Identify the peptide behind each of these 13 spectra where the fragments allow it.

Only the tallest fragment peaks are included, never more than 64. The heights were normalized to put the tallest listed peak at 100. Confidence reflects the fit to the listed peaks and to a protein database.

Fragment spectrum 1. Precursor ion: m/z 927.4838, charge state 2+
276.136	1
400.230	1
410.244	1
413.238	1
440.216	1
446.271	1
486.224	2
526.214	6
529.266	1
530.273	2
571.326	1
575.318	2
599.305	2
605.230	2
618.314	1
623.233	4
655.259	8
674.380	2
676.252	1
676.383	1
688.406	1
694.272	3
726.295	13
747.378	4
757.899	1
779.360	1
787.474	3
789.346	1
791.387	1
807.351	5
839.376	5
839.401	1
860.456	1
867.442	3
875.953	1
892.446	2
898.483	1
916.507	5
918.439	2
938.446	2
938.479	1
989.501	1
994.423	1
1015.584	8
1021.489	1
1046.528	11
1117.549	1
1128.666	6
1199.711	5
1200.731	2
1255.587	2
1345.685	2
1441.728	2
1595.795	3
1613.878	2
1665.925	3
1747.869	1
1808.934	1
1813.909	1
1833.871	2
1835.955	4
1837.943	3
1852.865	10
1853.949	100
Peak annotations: y4 = 446.271; y5 +E = 575.318; y6 +V = 674.380; y7 +L = 787.474; y8 +E = 916.507; y9 +V = 1015.584; y10 +I = 1128.666; y11 +A = 1199.711; y14(2+) +GEE = 757.899; y15 +V = 1613.878; b5 = 526.214; b6 +E = 655.259; b7 +A = 726.295; b8 +I = 839.376; b9 +V = 938.446; y8-H2O = 898.483; parent = 1853.949; internal EAIV = 413.238
ID: [Glu->pyro-Glu]-EEVGEEAIVELVENGKK (prob. 75%)

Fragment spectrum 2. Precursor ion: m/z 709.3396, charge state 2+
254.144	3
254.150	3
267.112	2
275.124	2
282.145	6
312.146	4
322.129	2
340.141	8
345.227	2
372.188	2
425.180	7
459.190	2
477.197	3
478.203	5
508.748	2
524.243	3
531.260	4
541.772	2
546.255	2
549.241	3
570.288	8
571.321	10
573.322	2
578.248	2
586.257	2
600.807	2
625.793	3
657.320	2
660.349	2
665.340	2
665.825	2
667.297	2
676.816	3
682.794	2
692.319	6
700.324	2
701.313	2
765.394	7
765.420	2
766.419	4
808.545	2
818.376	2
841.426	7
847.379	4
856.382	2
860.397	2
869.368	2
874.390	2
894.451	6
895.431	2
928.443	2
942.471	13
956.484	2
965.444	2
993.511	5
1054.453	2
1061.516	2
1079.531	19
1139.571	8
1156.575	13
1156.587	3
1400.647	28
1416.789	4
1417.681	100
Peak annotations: y3 +VAR = 345.227; y5 +PE = 571.321; y6 +H[Carbamidomethyl] = 765.394; y7 +E = 894.451; y8 +V = 993.511; y9 +Y = 1156.575; b3 +NFY = 425.180; b4 +V = 524.243; b6 +EH[Carbamidomethyl] = 847.379; y9-NH3(2+) = 570.288; b9-NH3(2+) = 578.248; parent = 1417.681
ID: NFYVEH[Carbamidomethyl]PEVAR (prob. 75%)

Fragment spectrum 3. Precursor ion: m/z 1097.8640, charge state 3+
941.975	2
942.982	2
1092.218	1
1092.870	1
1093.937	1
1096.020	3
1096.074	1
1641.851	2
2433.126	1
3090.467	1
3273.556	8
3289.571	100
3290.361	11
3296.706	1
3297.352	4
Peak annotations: y14 = 1641.851; y17(2+) +PGS = 941.975; b24 = 2433.126
ID: VTN[Deamidated]GVHQEPNTGSSPGSPTLDIDQSIEQLNR (prob. 35%); or VTNGVHQEPNTGSSPGSPTLDIDQSIEQLNR at M+1 (prob. 10%); or VTNGVHQEPN[Deamidated]TGSSPGSPTLDIDQSIEQLNR (prob. 5%)

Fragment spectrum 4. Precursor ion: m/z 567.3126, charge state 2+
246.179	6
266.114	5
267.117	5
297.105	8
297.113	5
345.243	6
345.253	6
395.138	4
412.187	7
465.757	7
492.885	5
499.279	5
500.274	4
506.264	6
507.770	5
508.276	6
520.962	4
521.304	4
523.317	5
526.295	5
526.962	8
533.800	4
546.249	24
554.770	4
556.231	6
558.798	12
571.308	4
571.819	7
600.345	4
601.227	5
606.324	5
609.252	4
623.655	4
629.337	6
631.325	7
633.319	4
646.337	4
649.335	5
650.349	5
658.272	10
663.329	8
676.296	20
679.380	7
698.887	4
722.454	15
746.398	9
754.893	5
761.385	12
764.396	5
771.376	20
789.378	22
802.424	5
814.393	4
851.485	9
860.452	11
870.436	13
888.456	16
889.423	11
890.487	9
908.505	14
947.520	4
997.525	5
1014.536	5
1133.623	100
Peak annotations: y2 +VK = 246.179; y3 +V = 345.253; y6 +YTL = 722.454; y7 +E = 851.485; y8 +G = 908.505; b4 = 412.187; b6 +YT = 676.296; b7 +L = 789.378; b8 +V = 888.456; y8-H2O = 890.487; b3-NH3 = 266.114; b6-H2O = 658.272; b7-H2O = 771.376; b8-H2O = 870.436; a7 = 761.385; a8 = 860.452; parent-NH3(2+) = 558.798; parent = 1133.623
ID: D[Dehydrated]KGEYTLVVK (prob. 90%)

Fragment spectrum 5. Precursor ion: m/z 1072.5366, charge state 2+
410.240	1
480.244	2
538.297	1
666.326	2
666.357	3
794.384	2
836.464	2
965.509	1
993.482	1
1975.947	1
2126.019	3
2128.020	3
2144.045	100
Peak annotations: y4 = 480.244; y5 +W = 666.326; y6 +Q = 794.384; y8 +AQ = 993.482; y18 = 1975.947; b4 = 410.240; b6 +GA = 538.297; b7 +Q = 666.357; b9 +GL = 836.464; b10 +E = 965.509; parent = 2144.045
ID: PAQLGAQGLEADAQQWEFGK (prob. 90%)

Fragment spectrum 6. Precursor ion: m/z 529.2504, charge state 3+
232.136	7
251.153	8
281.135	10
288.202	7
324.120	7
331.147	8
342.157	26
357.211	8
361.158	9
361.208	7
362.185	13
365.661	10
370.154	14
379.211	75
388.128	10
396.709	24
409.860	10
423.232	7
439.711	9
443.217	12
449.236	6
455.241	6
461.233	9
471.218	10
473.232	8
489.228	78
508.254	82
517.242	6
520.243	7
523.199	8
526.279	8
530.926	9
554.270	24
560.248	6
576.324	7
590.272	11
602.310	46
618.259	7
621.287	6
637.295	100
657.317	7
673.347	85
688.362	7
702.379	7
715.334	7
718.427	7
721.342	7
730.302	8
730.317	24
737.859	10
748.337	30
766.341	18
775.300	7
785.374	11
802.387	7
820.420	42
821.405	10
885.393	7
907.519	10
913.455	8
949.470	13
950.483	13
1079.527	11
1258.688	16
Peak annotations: y3 +FGR = 379.211; y4 +E = 508.254; y5 +E = 637.295; y6 +E = 766.341; b3 +FFH[Carbamidomethyl] = 489.228; b4 +L = 602.310; b5 +A = 673.347; b6 +F = 820.420; b7 +E = 949.470; y3-NH3 = 362.185; y6-H2O = 748.337; y9-H2O = 1079.527; b3-H2O = 471.218; a3 = 461.233; internal FH[Carbamidomethyl] = 342.157; internal FH[Carbamidomethyl]L = 455.241; internal FH[Carbamidomethyl]LA = 526.279
ID: FFH[Carbamidomethyl]LAFEEEFGR (prob. 45%); or [Carbamidomethyl]-FFHLAFEEEFGR (prob. 25%)
The site of the modification is ambiguous.

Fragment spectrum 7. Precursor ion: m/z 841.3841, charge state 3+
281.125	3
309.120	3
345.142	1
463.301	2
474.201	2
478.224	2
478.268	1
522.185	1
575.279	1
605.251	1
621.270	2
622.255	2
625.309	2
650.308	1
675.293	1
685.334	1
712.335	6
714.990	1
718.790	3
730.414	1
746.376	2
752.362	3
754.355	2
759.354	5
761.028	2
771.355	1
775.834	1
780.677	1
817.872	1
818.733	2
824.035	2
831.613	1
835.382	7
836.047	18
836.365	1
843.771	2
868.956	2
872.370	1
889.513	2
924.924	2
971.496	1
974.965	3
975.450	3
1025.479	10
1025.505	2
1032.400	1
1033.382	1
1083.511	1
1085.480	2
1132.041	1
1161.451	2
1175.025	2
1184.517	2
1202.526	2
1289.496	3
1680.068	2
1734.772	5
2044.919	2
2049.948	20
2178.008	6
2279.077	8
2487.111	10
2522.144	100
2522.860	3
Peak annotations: y4 = 478.224; y6 +PH = 712.335; y7 +C[Carbamidomethyl] = 872.370; y8 +C[Carbamidomethyl] = 1032.400; y9 +E = 1161.451; y10 +Q = 1289.496; y11(2+) +F = 718.790; y13 +K[Carbamidomethyl]L = 1734.772; y15(2+) +TI = 974.965; y16 +T = 2049.948; y16(2+) = 1025.479; y17 +Q = 2178.008; y18 +T = 2279.077; b3 +ENT = 345.142; b6 +QTT = 675.293; b16 = 2044.919; b7-NH3 = 771.355; parent-H2O(3+) = 835.382; parent = 2522.144
ID: ENTQTTIK[Carbamidomethyl]LFQEC[Carbamidomethyl]C[Carbamidomethyl]PHSTDR (prob. 75%)

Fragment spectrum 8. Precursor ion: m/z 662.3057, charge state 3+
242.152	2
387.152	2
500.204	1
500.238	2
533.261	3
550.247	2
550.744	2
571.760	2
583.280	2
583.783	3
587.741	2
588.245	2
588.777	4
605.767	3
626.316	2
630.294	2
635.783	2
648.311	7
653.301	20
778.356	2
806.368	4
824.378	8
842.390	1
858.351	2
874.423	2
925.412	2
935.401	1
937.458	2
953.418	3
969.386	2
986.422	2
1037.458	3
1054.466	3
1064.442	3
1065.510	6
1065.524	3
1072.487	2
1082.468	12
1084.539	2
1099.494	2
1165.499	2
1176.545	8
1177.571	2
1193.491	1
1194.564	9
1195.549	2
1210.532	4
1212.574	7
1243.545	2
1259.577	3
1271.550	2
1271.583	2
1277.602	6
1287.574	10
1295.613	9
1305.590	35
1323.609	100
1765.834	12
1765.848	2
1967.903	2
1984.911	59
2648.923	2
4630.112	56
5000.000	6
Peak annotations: y4 = 533.261; y9 = 1176.545; y9(2+) = 588.777; y10 +E = 1305.590; y10(2+) = 653.301; b11 = 1194.564; b12 +E = 1323.609; y10-H2O = 1287.574; b11-NH3 = 1177.571; parent = 1984.911; internal EQE = 387.152
ID: GIVHSDAEKEQEEEEQK (prob. 60%)

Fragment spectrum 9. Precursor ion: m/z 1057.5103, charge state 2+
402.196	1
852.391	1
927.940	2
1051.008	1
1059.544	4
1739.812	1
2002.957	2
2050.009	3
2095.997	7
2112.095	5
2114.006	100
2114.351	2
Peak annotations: y6 = 852.391; y13 = 1739.812; parent = 2114.006
ID: LFNHTM[Oxidation]FILEQEEYQR (prob. 60%)

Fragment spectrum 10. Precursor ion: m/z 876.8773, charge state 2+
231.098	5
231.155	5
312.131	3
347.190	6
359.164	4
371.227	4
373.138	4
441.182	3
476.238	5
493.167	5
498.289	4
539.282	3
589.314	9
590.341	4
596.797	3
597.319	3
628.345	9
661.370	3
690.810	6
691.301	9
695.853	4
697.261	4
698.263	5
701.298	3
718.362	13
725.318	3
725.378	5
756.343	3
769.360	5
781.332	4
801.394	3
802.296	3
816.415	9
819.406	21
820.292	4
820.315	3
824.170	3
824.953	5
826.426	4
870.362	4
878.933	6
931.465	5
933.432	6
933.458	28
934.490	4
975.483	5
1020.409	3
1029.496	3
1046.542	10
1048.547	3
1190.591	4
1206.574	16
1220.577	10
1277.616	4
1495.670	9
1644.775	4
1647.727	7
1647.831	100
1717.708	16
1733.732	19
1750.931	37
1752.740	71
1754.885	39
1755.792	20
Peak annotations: y3 +EAK = 347.190; y4 +E = 476.238; y5 +L = 589.314; y6 +E = 718.362; y7 +T = 819.406; y8 +N = 933.458; y9 +L = 1046.542; y10 +C[Carbamidomethyl] = 1206.574; y11(2+) +C[Propionamide] = 690.810; b3 +EEN = 373.138; b6 +C[Propionamide]C[Carbamidomethyl]L = 820.292; y7-H2O = 801.394; y9-NH3 = 1029.496; b6-H2O = 802.296; a2 = 231.098; parent = 1752.740
ID: EENC[Propionamide]C[Carbamidomethyl]LNTELEEAK (prob. 90%)

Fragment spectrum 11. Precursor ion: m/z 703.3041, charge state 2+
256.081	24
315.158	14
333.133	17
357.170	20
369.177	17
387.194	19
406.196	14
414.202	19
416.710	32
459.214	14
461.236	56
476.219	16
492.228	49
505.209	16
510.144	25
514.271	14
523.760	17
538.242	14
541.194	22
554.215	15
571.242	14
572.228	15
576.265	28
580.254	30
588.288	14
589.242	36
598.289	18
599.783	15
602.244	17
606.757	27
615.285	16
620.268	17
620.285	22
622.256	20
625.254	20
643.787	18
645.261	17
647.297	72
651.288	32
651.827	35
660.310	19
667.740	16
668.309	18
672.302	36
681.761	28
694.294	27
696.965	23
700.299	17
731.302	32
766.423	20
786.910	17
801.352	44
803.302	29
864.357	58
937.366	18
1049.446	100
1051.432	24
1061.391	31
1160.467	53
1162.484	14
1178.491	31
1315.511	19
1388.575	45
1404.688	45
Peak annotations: y4 = 492.228; y5 +Q = 620.285; y7 +DE = 864.357; y9 +GQ = 1049.446; y10(2+) +Q = 589.242; b3 +DLQ = 357.170; b4 +G = 414.202; y3-H2O = 387.194; y10-NH3 = 1160.467; y10-H2O(2+) = 580.254; parent-H2O(2+) = 694.294
ID: DLQGQDEQSEEK (prob. 75%)

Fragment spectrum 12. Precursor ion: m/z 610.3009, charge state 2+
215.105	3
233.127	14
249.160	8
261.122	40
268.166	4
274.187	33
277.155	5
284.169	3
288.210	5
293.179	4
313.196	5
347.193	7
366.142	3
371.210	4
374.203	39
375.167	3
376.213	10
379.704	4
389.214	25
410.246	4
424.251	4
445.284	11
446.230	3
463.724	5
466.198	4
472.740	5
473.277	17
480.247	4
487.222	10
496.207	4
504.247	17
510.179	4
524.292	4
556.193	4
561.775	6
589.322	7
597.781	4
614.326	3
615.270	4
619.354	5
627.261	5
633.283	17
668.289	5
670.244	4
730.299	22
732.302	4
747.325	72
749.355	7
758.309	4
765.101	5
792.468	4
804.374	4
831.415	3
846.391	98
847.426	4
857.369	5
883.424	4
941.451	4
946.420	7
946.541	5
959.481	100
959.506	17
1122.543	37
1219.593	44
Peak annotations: y2 +VR = 274.187; y3 +D = 389.214; y4 +D = 504.247; y5 +E = 633.283; y6 +N = 747.325; y7 +V = 846.391; y8 +L = 959.481; y8(2+) = 480.247; y9 +Y = 1122.543; y9(2+) = 561.775; b2 +PY = 261.122; b3 +L = 374.203; b4 +V = 473.277; b8 = 946.420; y3-H2O = 371.210; y4-NH3 = 487.222; y5-H2O = 615.270; y6-NH3 = 730.299; y8-H2O = 941.451; a2 = 233.127; a4 = 445.284; parent = 1219.593; internal DV = 215.105; internal YL-CO = 249.160; internal YL = 277.155
ID: PYLVNEDDVR (prob. 99%)

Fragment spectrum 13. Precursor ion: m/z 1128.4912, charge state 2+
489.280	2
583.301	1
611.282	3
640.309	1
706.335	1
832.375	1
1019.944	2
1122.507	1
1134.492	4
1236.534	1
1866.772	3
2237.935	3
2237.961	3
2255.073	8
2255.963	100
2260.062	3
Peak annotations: y4 = 489.280; y6 +GC[Carbamidomethyl] = 706.335; y11 = 1134.492; b6 = 611.282; b11 = 1122.507; b13 +GG = 1236.534; parent = 2255.963
ID: YGGLGYGYGSFGGPGC[Carbamidomethyl]GC[Carbamidomethyl]NSIR (prob. 60%)

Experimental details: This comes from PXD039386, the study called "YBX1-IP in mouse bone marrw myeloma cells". Origin (species): Mus musculus. Cell lysis, YBX1 immunoprecipitation, SDS-PAGE, in-gel reduction (DTT), alkylation (iodoacetamide) and trypsin digestion, peptide extraction with acetonitrile/formic acid; LC-MS/MS on Q Exactive HF. Sample details: material: bone marrow myeloma cells; treatment: immunoprecipitation with anti-YBX1 antibody; extract: YBX1 immunoprecipitate, in-gel trypsin digest. The protein sample was treated with trypsin for digestion. The peptide ions were fragmented by CID; the mass spectrometer was Q Exactive HF.